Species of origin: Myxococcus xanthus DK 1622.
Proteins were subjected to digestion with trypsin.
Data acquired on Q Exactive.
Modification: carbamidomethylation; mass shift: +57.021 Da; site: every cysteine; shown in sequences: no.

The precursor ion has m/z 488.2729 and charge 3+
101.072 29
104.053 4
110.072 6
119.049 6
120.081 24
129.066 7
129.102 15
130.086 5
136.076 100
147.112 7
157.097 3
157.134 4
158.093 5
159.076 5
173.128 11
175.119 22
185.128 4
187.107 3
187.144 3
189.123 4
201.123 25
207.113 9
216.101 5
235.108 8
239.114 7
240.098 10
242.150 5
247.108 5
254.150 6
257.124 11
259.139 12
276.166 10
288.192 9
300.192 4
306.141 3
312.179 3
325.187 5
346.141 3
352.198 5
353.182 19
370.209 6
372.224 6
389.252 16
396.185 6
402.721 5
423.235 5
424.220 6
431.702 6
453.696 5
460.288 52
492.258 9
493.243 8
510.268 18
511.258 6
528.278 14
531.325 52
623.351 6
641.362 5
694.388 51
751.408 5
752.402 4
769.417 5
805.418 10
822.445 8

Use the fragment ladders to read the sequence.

From precursor m/z 488.2729 and charge 3+, the neutral mass comes to 1461.797 Da.

We read the y series from the C-terminus, starting from water plus a proton (19.018):
y1 175.119: +156.101 = R
y2 276.166: +101.047 = T
y3 389.252: +113.086 = L/I
y4 460.288: +71.036 = A
y5 531.325: +71.037 = A
y6 694.388: +163.063 = Y
y7 822.445: +128.057 = Q
The last y ion falls 640.36 short of MH+, which corresponds to a gap that this step does not resolve

The b-ion series, read from the N-terminus, with a start of 1.007 (one proton):
b2 257.124: +256.117 = tentatively Q + Q
b3 370.209: +113.085 = L/I
b5 528.278: +158.069 = a mass that would fit A + S, or G + T
b6 641.362: +113.084 = L/I
b7 769.417: +128.055 = Q

From these steps alone: <gap 256.117>L<gap 158.069>LQYAALTR. L stands for leucine or isoleucine, which have the same mass.

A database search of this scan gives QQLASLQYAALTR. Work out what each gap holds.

Gap 256.117 -> QQ (256.117)
Gap 158.069 -> AS (158.069)
Its calculated mass is 1461.794 Da, and the precursor gives 1461.797.

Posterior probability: 99%
Assignments: 136.076 = immonium Y, 460.288 = y4, 531.325 = y5, 694.388 = y6, 101.072 = a1, 201.123 = SL internal, 175.119 = y1, 353.182 = b3-NH3, 510.268 = b5-H2O, 389.252 = y3, 528.278 = b5, 259.139 = y2-NH3, 173.128 = SL-CO internal, 257.124 = b2, 276.166 = y2, 805.418 = y7-NH3, 240.098 = b2-NH3, 207.113 = YA-CO internal, 235.108 = YA internal, 822.445 = y7, 239.114 = b2-H2O, 623.351 = b6-H2O, 370.209 = b3, 424.220 = b4-NH3, 372.224 = y3-NH3, 158.093 = y1-NH3, 352.198 = b3-H2O, 769.417 = b7, 751.408 = b7-H2O, 242.150 = QL internal, 402.721 = y7-H2O^2, 641.362 = b6, 423.235 = b4-H2O, 159.076 = AS internal, 157.134 = LA-CO internal, 185.128 = LA internal